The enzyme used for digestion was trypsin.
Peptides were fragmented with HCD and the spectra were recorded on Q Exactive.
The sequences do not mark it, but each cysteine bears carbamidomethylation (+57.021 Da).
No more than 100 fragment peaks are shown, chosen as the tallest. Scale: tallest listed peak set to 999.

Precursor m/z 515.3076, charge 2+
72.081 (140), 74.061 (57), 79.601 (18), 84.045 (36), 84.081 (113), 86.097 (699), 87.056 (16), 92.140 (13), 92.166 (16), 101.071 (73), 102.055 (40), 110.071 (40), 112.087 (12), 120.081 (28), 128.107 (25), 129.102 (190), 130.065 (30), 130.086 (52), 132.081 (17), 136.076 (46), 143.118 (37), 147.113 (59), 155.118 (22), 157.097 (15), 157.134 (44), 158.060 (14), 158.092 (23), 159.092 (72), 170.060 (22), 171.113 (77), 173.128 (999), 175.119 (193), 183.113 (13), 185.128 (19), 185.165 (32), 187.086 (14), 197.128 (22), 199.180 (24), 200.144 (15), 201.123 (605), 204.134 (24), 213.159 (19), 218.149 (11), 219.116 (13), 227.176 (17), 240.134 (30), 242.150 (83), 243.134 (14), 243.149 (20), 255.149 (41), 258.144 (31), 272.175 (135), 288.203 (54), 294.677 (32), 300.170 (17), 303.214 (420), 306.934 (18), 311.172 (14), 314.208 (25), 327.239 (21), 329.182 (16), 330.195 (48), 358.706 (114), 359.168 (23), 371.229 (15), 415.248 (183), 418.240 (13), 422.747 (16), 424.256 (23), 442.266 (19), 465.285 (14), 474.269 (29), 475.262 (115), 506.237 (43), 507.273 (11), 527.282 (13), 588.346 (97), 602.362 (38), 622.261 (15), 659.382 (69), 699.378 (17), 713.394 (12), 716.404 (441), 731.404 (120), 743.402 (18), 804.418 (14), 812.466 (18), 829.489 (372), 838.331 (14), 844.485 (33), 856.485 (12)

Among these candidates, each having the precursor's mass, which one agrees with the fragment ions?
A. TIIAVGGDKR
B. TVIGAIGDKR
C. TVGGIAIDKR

Option: B; peptide: TVIGAIGDKR.

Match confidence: 0.99
Fragment annotation: 72.081: immonium V; 74.061: a1; 84.081: immonium K-NH3; 86.097: immonium L/I; 112.087: immonium R-NH3; 143.118: internal IG-CO; 157.134: internal AI-CO; 158.092: y1-NH3; 171.113: internal IG; 173.128: a2; 175.119: y1; 183.113: b2-H2O; 185.128: internal AI; 185.165: internal VI-CO; 201.123: b2; 213.159: internal VI; 242.150: internal IGA; 294.677: y5(2+); 303.214: y2; 314.208: b3; 330.195: y6(2+); 358.706: y7(2+); 371.229: b4; 415.248: y8(2+); 418.240: y3; 424.256: b5-H2O; 442.266: b5; 475.262: y4; 588.346: y5; 659.382: y6; 699.378: y7-NH3; 716.404: y7; 812.466: y8-NH3; 829.489: y8